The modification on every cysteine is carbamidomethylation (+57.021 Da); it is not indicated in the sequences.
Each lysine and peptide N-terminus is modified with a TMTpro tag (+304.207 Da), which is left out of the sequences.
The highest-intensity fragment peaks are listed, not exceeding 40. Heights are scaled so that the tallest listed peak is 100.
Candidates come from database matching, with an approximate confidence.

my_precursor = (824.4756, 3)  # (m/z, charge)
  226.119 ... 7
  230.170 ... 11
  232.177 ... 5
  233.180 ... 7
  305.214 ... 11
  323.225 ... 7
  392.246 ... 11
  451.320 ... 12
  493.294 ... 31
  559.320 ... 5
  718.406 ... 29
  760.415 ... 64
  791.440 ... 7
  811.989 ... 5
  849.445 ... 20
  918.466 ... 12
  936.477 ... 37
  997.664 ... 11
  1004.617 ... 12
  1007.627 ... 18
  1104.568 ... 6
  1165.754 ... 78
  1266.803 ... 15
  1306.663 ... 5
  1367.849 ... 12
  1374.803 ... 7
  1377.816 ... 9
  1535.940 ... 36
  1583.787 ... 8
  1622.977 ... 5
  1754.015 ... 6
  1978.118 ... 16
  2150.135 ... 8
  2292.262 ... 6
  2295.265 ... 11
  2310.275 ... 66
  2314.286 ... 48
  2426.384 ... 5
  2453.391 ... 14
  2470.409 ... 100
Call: STPQMSPATTPANKK [0.99]
Modified residues: only the fixed ones
Formula: C89[13C]21H186N22[15N]6O32S
Precursor mass error: +0.6 ppm
Explained intensity: 45%
Protein: GTPase activating protein and VPS9 domains 1 (Gapvd1, A0A8I5Y674)
Location: 461-475
Order not shown by the fragments: P3-Q4, P7-A8, P11-A12, N13-K14
Matched peaks: internal PQ (226.119); cleaved tag (305.214); b1 (392.246); y1 (451.320); b2 (493.294); b4 (718.406); y10++ (811.989); b5 (849.445); b6-H2O (918.466); b6 (936.477); y3 (997.664); b8 (1104.568); y5 (1165.754); y6 (1266.803); b10 (1306.663); y7 (1367.849); y9 (1535.940); y10 (1622.977); y11 (1754.015)

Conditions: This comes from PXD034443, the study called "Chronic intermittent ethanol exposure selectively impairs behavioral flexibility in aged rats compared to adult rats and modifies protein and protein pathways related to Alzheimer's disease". The sample was prepared from Rattus norvegicus. Recorded for this sample: material: hippocampus; time: aged (70 weeks old at start); tmt mix: ethanol gavage and water gavage rats; fraction: 13. Digest: trypsin. Note that the instrument was Q Exactive HF.